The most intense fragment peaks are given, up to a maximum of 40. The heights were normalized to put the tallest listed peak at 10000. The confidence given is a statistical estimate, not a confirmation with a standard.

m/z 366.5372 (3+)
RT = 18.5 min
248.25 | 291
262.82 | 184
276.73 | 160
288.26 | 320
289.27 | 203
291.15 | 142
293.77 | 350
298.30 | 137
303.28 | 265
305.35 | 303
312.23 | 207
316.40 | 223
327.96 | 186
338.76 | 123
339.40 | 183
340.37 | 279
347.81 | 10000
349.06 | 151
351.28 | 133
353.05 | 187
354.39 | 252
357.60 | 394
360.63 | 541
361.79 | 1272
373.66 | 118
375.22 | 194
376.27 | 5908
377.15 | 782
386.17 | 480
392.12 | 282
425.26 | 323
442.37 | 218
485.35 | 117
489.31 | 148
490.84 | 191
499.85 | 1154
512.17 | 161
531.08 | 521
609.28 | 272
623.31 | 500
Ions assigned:
ion	m/z
b2	288.26
b5++	305.35
b6++	361.79
y1	376.27
y1 M+1	377.15
b3	425.26
b5	609.28
Candidate sequences:
1) [Acetyl]-MNHSPLK[TMT6plex] (strong, 90%)
Molecular formula: C45[13C]4H81N12[15N]O13S | Theoretical neutral mass: 1096.5902 Da | Precursor mass error: -0.4 ppm | Explained intensity: 33% | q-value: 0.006 | Source protein: Plakophilin-1 (Pkp1, P97350) | Protein positions: 1-7 | Measured neutral mass: 1096.590 Da

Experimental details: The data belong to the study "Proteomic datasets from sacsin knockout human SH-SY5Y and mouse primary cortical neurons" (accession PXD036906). Material from Mus musculus was analysed. Enzymatic digestion was performed using trypsin. Ions fragmented via CID. Fragment tolerance: 0.5 m/z.